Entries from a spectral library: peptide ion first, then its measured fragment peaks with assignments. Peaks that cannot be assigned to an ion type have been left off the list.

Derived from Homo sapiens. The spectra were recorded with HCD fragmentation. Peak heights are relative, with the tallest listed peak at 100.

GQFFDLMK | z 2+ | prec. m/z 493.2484
> 800.411 100 "y6"
> 653.331 63 "y5"
> 506.272 36 "y4"
> 410.175 78 "internal FFD"
> 391.239 14 "y3"
> 376.190 16 "internal FDL"
> 278.155 42 "y2"
> 186.088 90 "b2"
> 169.062 76 "b2-NH3"
> 147.114 43 "y1"
> 130.087 7 "y1-NH3"
> 129.104 19 "y1-H2O"
> 120.082 79 "Imm-F"
ID confidence: 99%

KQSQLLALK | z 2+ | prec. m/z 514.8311
> 900.559 55 "y8"
> 883.536 33 "y8-NH3"
> 882.548 24 "b8"
> 865.514 6 "b8-NH3"
> 854.549 2 "a8"
> 772.498 80 "y7"
> 769.462 37 "b7"
> 755.469 2 "y7-NH3"
> 752.437 12 "b7-NH3"
> 751.449 2 "b7-H2O"
> 741.472 3 "a7"
> 698.424 13 "b6"
> 685.467 6 "y6"
> 681.400 5 "b6-NH3"
> 680.418 2 "b6-H2O"
> 670.425 1 "a6"
> 668.441 3 "y6-NH3"
> 585.341 13 "b5"
> 568.313 6 "b5-NH3"
> 557.410 9 "y5"
> 506.317 35 "p-NH3^2"
> 505.823 10 "p-H2O^2"
> 457.244 6 "internal QSQL"
> 455.227 1 "b4-NH3"
> 444.319 15 "y4"
> 442.272 9 "y8-NH3^2"
> 441.777 7 "b8^2"
> 426.276 1 "internal QLLA"
> 385.235 2 "b7^2"
> 349.715 3 "b6^2"
> 344.194 2 "b3"
> 344.157 2 "internal QSQ"
> 331.236 29 "y3"
> 329.183 13 "internal SQL"
> 298.214 3 "internal LLA"
> 260.199 23 "y2"
> 257.162 7 "b2"
> 242.188 3 "y2-H2O"
> 240.135 18 "b2-NH3"
> 239.152 13 "b2-H2O"
> 216.099 8 "internal QS"
> 147.114 46 "y1"
> 130.087 23 "y1-NH3"
> 129.103 100 "y1-H2O"
ID confidence: 99%

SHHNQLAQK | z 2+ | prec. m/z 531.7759
> 916.443 3 "b8"
> 838.451 38 "y7"
> 821.432 8 "y7-NH3"
> 788.380 14 "b7"
> 760.389 2 "a7"
> 717.341 11 "b6"
> 701.394 21 "y6"
> 689.352 4 "a6"
> 684.373 6 "y6-NH3"
> 604.256 17 "b5"
> 587.353 5 "y5"
> 570.326 2 "y5-NH3"
> 523.266 3 "p-NH3^2"
> 493.249 14 "internal HNQL"
> 488.263 7 "y8^2"
> 476.205 7 "b4"
> 459.291 8 "y4"
> 427.231 3 "internal NQLA"
> 419.729 18 "y7^2"
> 411.219 5 "y7-NH3^2"
> 394.691 8 "b7^2"
> 380.166 10 "internal HNQ"
> 362.156 21 "b3"
> 359.173 13 "b6^2"
> 356.194 5 "internal NQL"
> 350.665 1 "b6-NH3^2"
> 346.208 15 "y3"
> 344.146 20 "b3-H2O"
> 328.200 1 "y3-H2O"
> 313.188 4 "internal QLA"
> 302.633 18 "b5^2"
> 275.172 9 "y2"
> 275.127 3 "internal HH"
> 258.144 25 "y2-NH3"
> 257.160 17 "y2-H2O"
> 252.108 13 "internal HN"
> 243.108 10 "internal NQ"
> 225.098 100 "b2"
> 207.088 7 "b2-H2O"
> 200.103 8 "internal AQ"
> 197.103 23 "a2"
> 185.127 1 "internal LA"
> 147.113 29 "y1"
> 130.086 22 "y1-NH3"
> 129.102 42 "y1-H2O"
> 110.072 40 "Imm-H"
> 101.071 15 "Imm-Q"
ID confidence: 99%

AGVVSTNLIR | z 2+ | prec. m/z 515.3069
> 958.573 3 "y9"
> 901.547 3 "y8"
> 802.480 66 "y7"
> 785.461 3 "y7-NH3"
> 784.470 4 "y7-H2O"
> 703.411 100 "y6"
> 686.388 3 "y6-NH3"
> 685.402 4 "y6-H2O"
> 616.379 20 "y5"
> 498.304 2 "y4-NH3"
> 416.215 9 "internal STNL"
> 401.288 3 "y3"
> 384.261 2 "y3-NH3"
> 329.182 2 "internal TNL"
> 303.131 5 "internal STN"
> 288.203 5 "y2"
> 271.177 5 "y2-NH3"
> 256.166 2 "internal GVV"
> 228.135 46 "b3"
> 227.176 2 "internal LI"
> 216.098 4 "internal TN"
> 200.140 5 "a3"
> 199.181 2 "internal LI-CO"
> 199.145 3 "internal VV"
> 187.108 5 "internal VS"
> 175.119 24 "y1"
> 171.150 12 "internal VV-CO"
> 159.113 2 "internal VS-CO"
> 158.093 3 "y1-NH3"
> 157.108 2 "y1-H2O"
> 157.098 4 "internal GV"
> 129.103 30 "internal GV-CO"
> 129.066 6 "b2"
> 112.087 1 "Imm-R-NH3"
> 101.071 4 "a2"
ID confidence: 99%

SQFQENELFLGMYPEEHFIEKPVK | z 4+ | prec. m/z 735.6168
> 1352.729 35 "y11"
> 1255.671 5 "y10"
> 1126.634 10 "y9"
> 1123.514 7 "b9"
> 1106.487 10 "b9-NH3"
> 997.589 22 "y8"
> 982.509 6 "y16^2"
> 976.441 18 "b8"
> 959.418 21 "b8-NH3"
> 958.430 7 "b8-H2O"
> 909.478 12 "y15^2+i"
> 908.974 9 "y15^2"
> 863.357 34 "b7"
> 860.529 20 "y7"
> 852.431 32 "y14^2"
> 846.335 18 "b7-NH3"
> 845.343 12 "b7-H2O"
> 823.918 5 "y13^2"
> 758.399 23 "y12^2"
> 753.362 14 "internal PEEHFI"
> 717.285 6 "b6-NH3"
> 713.458 18 "y6"
> 676.867 77 "y11^2"
> 667.862 10 "y11-H2O^2"
> 640.275 16 "internal PEEHF"
> 620.267 7 "b5"
> 603.249 4 "b5-NH3"
> 600.375 13 "y5"
> 582.365 4 "y5-H2O"
> 527.267 7 "internal EHFI"
> 519.219 5 "internal FQEN"
> 493.207 10 "internal PEEH"
> 491.225 6 "b4"
> 471.332 39 "y4"
> 465.217 5 "internal LGMY"
> 453.320 10 "y4-H2O"
> 405.178 6 "internal FQE"
> 372.155 5 "internal QEN"
> 363.168 8 "b3"
> 356.148 14 "internal PEE"
> 352.134 4 "internal GMY"
> 343.236 54 "y3"
> 325.225 12 "y3-H2O"
> 318.183 11 "internal FLG"
> 302.155 8 "internal LGM"
> 285.136 7 "internal HF"
> 276.135 10 "internal QF"
> 261.162 11 "internal LF"
> 258.147 5 "internal EK"
> 244.094 8 "internal EN"
> 240.136 6 "internal EK-H2O"
> 233.166 23 "internal LF-CO"
> 227.104 12 "internal PE"
> 226.084 8 "internal EN-H2O"
> 216.099 28 "b2"
> 199.109 6 "internal PE-CO"
> 197.130 9 "internal PV"
> 169.134 11 "internal PV-CO"
> 147.114 15 "y1"
> 136.076 33 "Imm-Y"
> 130.087 8 "y1-NH3"
> 129.103 16 "y1-H2O"
> 120.082 100 "Imm-F"
> 110.072 6 "Imm-H"
ID confidence: 99%

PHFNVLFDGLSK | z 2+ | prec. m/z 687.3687
> 1276.681 2 "y11"
> 1227.626 2 "b11"
> 1139.620 45 "y10"
> 1122.600 3 "y10-NH3"
> 1121.605 2 "y10-H2O"
> 1027.509 6 "b9"
> 992.549 22 "y9"
> 975.526 3 "y9-NH3"
> 974.544 1 "y9-H2O"
> 970.485 4 "b8"
> 878.504 8 "y8"
> 855.457 2 "b7"
> 779.436 17 "y7"
> 708.388 6 "b6"
> 691.367 1 "b6-NH3"
> 680.396 2 "a6"
> 678.863 5 "p-NH3^2"
> 678.365 4 "p-H2O^2"
> 666.351 13 "y6"
> 648.340 1 "y6-H2O"
> 638.843 34 "y11^2"
> 630.341 3 "y11-H2O^2+i"
> 629.838 3 "y11-H2O^2"
> 595.304 10 "b5"
> 578.276 3 "b5-NH3"
> 567.309 4 "a5"
> 519.282 10 "y5"
> 498.249 3 "internal HFNV"
> 496.234 6 "b4"
> 479.208 2 "b4-NH3"
> 474.277 2 "internal FNVL"
> 468.242 1 "a4"
> 433.210 2 "internal LFDG"
> 404.254 27 "y4"
> 399.181 2 "internal HFN"
> 382.191 9 "b3"
> 361.190 4 "internal FNV"
> 347.232 3 "y3"
> 327.205 2 "internal NVL"
> 320.127 2 "internal FDG"
> 285.137 8 "internal HF"
> 262.120 3 "internal FN"
> 261.162 1 "internal LF"
> 257.142 4 "internal HF-CO"
> 235.121 100 "b2"
> 234.147 23 "y2"
> 233.167 4 "internal LF-CO"
> 217.111 2 "b2-H2O"
> 216.136 5 "y2-H2O"
> 214.120 1 "internal NV"
> 207.126 14 "a2"
> 201.125 1 "internal LS"
> 171.114 1 "internal GL"
> 147.114 8 "y1"
> 130.087 4 "y1-NH3"
> 129.103 9 "y1-H2O"
> 120.082 6 "Imm-F"
> 110.073 15 "Imm-H"
ID confidence: 99%